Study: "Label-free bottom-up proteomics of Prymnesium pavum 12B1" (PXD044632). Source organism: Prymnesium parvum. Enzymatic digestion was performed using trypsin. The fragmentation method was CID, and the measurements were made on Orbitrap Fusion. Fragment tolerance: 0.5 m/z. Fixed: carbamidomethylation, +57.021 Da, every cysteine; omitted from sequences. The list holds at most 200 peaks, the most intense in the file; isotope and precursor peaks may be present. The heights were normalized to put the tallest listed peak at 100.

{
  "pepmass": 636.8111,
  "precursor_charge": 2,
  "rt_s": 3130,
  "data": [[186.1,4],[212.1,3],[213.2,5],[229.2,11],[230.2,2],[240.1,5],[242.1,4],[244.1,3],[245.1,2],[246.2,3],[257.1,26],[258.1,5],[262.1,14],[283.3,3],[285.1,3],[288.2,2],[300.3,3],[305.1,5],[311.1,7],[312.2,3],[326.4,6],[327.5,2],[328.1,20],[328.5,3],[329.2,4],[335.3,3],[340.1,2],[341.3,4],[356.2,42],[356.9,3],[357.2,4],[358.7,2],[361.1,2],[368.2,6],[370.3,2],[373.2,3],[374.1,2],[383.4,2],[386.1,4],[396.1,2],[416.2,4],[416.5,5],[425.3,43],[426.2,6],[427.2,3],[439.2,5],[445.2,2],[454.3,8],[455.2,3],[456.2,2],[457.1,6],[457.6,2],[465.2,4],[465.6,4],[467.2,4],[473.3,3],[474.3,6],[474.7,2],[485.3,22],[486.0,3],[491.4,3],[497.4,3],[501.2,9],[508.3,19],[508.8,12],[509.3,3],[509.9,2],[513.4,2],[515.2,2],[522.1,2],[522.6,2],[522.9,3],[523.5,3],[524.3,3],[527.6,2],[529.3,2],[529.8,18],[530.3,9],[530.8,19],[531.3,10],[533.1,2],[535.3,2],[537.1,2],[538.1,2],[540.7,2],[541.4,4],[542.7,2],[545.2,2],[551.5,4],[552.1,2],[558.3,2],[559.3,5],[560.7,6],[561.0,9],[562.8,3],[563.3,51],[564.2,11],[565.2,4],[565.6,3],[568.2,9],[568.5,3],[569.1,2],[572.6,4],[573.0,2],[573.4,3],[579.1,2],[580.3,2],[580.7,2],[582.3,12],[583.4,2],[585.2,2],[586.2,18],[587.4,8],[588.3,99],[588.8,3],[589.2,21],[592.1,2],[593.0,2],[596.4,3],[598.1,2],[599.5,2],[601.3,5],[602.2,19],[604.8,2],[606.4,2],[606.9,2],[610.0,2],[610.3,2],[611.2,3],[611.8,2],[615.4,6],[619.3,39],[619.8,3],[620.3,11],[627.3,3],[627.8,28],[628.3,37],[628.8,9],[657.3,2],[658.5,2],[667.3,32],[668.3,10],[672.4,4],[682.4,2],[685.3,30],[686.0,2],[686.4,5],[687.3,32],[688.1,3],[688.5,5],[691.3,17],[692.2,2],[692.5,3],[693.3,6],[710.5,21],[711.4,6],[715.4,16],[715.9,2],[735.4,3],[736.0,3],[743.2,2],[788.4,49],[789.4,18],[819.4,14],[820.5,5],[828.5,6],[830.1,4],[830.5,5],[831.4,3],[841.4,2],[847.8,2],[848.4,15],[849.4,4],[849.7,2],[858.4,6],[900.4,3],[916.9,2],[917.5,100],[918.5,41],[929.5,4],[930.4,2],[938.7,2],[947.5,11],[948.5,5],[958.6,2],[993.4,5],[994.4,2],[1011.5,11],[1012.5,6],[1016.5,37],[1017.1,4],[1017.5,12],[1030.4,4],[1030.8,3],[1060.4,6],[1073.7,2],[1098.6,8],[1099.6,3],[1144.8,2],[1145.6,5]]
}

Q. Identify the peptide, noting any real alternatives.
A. AGGAVETVYYSR
How sure: 99%
Not ruled out: n/a

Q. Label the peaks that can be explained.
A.
262.1 → y2
425.3 → y3
588.3 → y4
687.3 → y5
788.4 → y6
917.5 → y7
1016.5 → y8
508.8 → y8^2
186.1 → b3
257.1 → b4
356.2 → b5
485.3 → b6
586.2 → b7
685.3 → b8
848.4 → b9
1011.5 → b10
1098.6 → b11
900.4 → y7-NH3
467.2 → b6-H2O
568.2 → b7-H2O
667.3 → b8-H2O
328.1 → a5
628.3 → p-H2O^2
426.2 → y3+i
587.4 → b7+i
668.3 → b8-H2O+i
688.1 → y5+i
789.4 → y6+i
849.4 → b9+i
918.5 → y7+i
1012.5 → b10+i
1099.6 → b11+i

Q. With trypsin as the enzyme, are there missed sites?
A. No, none.

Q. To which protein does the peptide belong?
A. Large ribosomal subunit protein uL15/eL18 domain-containing protein (AB1Y20_002992, A0AB34JAN4), residues 214 to 225.

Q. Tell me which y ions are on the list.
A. y2, y3, y4, y5, y6, y7 and y8.